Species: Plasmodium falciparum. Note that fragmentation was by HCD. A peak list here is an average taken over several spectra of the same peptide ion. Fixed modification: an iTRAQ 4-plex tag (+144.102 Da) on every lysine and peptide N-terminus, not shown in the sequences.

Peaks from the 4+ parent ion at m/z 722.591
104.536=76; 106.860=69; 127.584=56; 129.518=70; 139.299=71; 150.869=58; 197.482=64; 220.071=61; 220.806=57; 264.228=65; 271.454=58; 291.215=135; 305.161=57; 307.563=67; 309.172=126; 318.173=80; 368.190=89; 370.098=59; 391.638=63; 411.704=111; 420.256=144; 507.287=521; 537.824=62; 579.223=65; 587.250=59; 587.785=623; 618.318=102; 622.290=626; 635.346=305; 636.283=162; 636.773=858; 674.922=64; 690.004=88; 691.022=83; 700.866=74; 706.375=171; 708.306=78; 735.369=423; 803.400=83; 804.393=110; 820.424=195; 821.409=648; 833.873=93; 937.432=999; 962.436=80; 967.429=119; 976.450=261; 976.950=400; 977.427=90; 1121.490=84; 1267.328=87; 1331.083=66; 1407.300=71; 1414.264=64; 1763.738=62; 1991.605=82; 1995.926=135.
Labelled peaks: 937.43 [b7], 622.29 [b4], 507.29 [y3], 735.37 [b5], 635.35 [y4], 820.42 [y6], 706.38 [y5], 420.26 [y2], 291.22 [y1], 309.17 [y4-H2O++], 967.43 [y17-NH3++], 804.39 [b6-H2O], 618.32 [y4-NH3], 803.40 [y6-NH3], 318.17 [y4++]
Potential peptides: {"ESFNISDPSTSQNDTSNVNAQSEK": 0.90}
Monoisotopic mass: 2886.3359 Da
Matched intensity: 43%
Bond coverage: 9 of 23